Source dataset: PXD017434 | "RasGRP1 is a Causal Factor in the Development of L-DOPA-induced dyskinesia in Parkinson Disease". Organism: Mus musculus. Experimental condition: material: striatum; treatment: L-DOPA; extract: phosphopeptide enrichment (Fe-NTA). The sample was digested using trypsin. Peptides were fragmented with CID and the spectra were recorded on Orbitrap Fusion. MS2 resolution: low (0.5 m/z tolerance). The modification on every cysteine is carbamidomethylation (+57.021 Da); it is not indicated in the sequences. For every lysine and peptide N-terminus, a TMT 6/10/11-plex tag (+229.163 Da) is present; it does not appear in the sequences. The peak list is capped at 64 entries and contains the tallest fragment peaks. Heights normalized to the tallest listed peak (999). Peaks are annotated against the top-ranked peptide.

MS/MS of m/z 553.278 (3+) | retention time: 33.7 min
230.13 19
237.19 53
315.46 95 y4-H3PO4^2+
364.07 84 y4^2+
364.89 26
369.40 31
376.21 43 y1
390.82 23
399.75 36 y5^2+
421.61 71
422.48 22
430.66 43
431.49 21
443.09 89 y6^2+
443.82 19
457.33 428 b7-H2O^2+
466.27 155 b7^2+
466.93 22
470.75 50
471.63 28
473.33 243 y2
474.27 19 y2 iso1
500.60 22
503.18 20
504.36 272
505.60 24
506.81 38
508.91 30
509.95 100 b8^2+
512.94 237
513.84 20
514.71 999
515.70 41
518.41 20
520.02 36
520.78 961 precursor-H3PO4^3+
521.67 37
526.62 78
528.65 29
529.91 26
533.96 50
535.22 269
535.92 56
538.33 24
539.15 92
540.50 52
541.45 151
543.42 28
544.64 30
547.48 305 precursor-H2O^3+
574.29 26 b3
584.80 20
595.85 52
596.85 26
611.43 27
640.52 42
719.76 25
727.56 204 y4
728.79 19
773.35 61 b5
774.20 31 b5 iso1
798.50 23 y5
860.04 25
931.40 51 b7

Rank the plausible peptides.
QTDAQSASS[+79.9663]PK, 95%

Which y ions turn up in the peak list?
y1, y2, y4, y5 and y6.

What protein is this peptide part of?
Glutamate receptor-interacting protein 1 (Grip1, Q925T6), residues 753 to 763.

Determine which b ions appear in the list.
b3, b5, b7 and b8.